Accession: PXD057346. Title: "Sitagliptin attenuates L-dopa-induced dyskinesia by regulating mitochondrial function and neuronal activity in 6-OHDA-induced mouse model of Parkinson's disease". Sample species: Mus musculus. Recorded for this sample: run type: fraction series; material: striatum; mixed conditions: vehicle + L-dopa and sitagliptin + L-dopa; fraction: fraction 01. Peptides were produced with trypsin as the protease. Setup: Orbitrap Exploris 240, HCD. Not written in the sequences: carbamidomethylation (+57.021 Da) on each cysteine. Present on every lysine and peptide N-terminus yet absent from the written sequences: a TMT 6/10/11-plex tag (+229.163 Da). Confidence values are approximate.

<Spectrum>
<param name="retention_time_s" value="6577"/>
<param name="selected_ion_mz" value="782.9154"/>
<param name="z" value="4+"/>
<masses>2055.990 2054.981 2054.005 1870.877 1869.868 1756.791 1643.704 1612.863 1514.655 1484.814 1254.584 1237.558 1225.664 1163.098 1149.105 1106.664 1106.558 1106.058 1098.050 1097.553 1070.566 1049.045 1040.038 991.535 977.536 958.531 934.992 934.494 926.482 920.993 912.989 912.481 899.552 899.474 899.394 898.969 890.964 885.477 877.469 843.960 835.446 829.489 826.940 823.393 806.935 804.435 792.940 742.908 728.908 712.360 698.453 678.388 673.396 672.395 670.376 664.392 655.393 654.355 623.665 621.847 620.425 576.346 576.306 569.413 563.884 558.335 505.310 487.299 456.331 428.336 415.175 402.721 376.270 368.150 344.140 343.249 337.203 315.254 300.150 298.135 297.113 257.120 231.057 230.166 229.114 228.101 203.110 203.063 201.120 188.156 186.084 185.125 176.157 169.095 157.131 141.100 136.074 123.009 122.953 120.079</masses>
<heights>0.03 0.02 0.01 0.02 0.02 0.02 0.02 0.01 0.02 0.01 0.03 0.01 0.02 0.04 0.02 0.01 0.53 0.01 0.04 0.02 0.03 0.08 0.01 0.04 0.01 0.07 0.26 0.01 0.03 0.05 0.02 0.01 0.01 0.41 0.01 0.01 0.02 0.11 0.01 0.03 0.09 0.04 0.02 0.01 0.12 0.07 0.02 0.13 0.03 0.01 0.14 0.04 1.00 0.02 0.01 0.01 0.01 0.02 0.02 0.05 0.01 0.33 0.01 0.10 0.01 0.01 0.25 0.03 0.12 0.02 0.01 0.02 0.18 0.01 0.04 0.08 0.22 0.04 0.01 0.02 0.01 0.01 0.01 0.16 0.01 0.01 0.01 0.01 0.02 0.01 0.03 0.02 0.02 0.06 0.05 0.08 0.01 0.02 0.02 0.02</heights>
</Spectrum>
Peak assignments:
ion	m/z
y1	376.27
y2	505.31
y3	576.35
y4	673.40
y4++	337.20
y5	804.44
y5++	402.72
b1	343.25
b2	456.33
b3	569.41
b4	698.45
b5	829.49
b6	958.53
b8++	621.85
b9++	678.39
b10	1484.81
b10++	742.91
b11	1612.86
b11++	806.94
b12++	835.45
b13++	899.47
b14++	934.99
b15++	991.54
b16++	1049.05
b17++	1106.56
b18++	1163.10
y2-H2O	487.30
y3-H2O	558.34
b8-NH3	1225.66
b12-NH3++	826.94
b13-NH3++	890.96
b14-NH3++	926.48
b16-H2O++	1040.04
b17-H2O++	1097.55
b17-NH3++	1098.05
a1	315.25
a2	428.34
internal PA-CO	141.10
internal AI-CO	157.13
internal PA	169.10
internal AI	185.13
internal QG	186.08
internal ID-CO	201.12
internal DD-CO	203.06
internal ID	229.11
internal DD	231.06
internal GQA	257.12
internal PAQ(+0.98)	298.14
internal AID	300.15
internal IDD	344.14
internal AIDD	415.18
cleaved tag	230.17
Assignment: LLIEMEQRLEQGQAIDDLMPAQ(+0.98)K - secure
Mods: deamidation on Q22; Formula: C130[13C]8H232N32[15N]2O43S2; Monoisotopic mass: 3127.6663 Da; Share of listed intensity explained: 85%; Bonds covered: 21 of 22; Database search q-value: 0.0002; Protein match: Creatine kinase B-type (Ckb, Q04447); Protein positions: 359-381; Precursor neutral mass: 3127.632 Da; Order not fixed by the main ion series: Q7-R8